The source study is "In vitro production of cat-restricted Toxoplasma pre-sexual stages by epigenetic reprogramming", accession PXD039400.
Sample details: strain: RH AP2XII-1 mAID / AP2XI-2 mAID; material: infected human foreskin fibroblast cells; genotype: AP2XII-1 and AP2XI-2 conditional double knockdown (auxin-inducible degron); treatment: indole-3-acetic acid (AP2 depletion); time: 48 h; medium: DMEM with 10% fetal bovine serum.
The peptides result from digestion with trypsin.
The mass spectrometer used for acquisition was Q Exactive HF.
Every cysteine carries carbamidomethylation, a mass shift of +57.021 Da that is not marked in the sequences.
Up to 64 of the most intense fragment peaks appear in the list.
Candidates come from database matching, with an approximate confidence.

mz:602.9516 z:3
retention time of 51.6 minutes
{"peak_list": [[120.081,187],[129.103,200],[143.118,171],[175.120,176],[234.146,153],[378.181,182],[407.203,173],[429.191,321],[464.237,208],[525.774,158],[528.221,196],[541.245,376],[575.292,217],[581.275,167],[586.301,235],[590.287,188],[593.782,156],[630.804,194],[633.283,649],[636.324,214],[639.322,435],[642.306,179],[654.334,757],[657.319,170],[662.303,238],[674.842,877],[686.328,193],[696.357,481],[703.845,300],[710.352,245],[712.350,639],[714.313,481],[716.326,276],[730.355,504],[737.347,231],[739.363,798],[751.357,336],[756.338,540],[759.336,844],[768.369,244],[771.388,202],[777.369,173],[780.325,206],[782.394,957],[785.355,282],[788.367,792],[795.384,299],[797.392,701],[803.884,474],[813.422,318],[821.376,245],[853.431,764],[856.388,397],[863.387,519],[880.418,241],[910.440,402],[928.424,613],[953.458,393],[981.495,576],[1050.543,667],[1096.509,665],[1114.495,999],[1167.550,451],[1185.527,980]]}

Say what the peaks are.
234.146 -> y2 +SK, 464.237 -> y4 +TE, 636.324 -> y6 +TA, 751.357 -> y7 +D, 575.292 -> y10++ +RLE, 639.322 -> y11++ +Q, 674.842 -> y12++ +A, 739.363 -> y13++ +E, 803.884 -> y14++ +E, 129.103 -> y1-H2O, 630.804 -> y11-NH3++, 730.355 -> y13-H2O++

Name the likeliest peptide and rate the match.
EAEEAQRLEDTATESK (prob. 99%)

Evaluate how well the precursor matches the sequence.
Theoretical m/z = 602.9499, thus error = +2.8 ppm.

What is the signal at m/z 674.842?
The annotation at m/z 674.842 is y12++, which stands for the last 12 residues (AQRLEDTATESK), charge 2+.